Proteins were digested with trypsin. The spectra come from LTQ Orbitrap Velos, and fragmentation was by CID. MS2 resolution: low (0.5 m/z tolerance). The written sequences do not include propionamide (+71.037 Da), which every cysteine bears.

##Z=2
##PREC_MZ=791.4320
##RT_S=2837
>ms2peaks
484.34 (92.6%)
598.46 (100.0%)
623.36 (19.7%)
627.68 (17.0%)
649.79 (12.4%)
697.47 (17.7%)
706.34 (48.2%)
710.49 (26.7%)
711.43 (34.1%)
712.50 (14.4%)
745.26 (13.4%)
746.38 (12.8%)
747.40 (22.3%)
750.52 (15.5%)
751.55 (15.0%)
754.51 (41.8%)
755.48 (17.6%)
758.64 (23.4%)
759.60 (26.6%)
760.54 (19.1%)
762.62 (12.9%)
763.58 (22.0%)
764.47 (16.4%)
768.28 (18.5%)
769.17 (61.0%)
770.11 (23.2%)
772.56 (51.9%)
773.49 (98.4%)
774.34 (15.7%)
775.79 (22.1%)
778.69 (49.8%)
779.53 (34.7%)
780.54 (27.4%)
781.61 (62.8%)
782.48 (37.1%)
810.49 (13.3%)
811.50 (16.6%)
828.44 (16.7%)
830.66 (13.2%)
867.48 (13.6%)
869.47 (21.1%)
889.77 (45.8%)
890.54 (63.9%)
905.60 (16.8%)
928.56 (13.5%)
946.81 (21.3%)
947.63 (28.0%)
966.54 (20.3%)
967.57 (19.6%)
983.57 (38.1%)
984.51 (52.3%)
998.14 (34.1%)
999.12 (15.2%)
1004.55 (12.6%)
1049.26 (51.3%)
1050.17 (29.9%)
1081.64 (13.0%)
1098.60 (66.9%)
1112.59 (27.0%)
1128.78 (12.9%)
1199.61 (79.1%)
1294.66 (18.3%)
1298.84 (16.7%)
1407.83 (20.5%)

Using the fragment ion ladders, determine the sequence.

Precursor at m/z 791.4320 and 2+, hence neutral mass 1580.849 Da.

y series, reading in from the C-terminus, initial value water plus a proton (19.018):
y(n) 484.34: +465.32 = residues not identified by this step
y(n) 598.46: +114.12 = N
y(n) 697.47: +99.01 = V
y(n) 754.51: +57.04 = G
y(n) 869.47: +114.96 = D
y(n) 983.57: +114.10 = N
y(n) 1112.59: +129.02 = E
y(n) 1199.61: +87.02 = S
y(n) 1298.84: +99.23 = V
Delta (MH+ - last y): 283.02 = possibly P + W (order not shown)

b ladder, read from the N-terminal end, beginning with a proton (1.007):
b(n) 828.44: +827.43 = residues not identified by this step
b(n) 984.51: +156.07 = possibly R, or G + V (order not shown)
b(n) 1098.60: +114.09 = N
b(n) 1294.66: +196.06 = possibly P + V (order not shown)
b(n) 1407.83: +113.17 = L/I
Remainder from the last b ion to MH+ minus water: 156.02 = R

Result: [283.02]VSENDGVN[196.06]LR, incomplete where a mass is shown. L is written for L/I.

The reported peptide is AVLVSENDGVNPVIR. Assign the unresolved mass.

AVL weighs 283.190, for the gap of 283.02.
PV weighs 196.121, for the gap of 196.06.
Its calculated mass is 1580.852 Da, and the precursor gives 1580.849.

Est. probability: 99%
Fragment assignments:
484.34: y4
598.46: y5
697.47: y6
754.51: y7
869.47: y8
983.57: y9
1112.59: y10
1199.61: y11
1298.84: y12
706.34: y13++
828.44: b8
984.51: b10
1098.60: b11
1294.66: b13
1407.83: b14
810.49: b8-H2O
811.50: b8-NH3
867.48: b9-H2O
1081.64: b11-NH3
966.54: b10-H2O or y9-NH3
755.48: y7 13C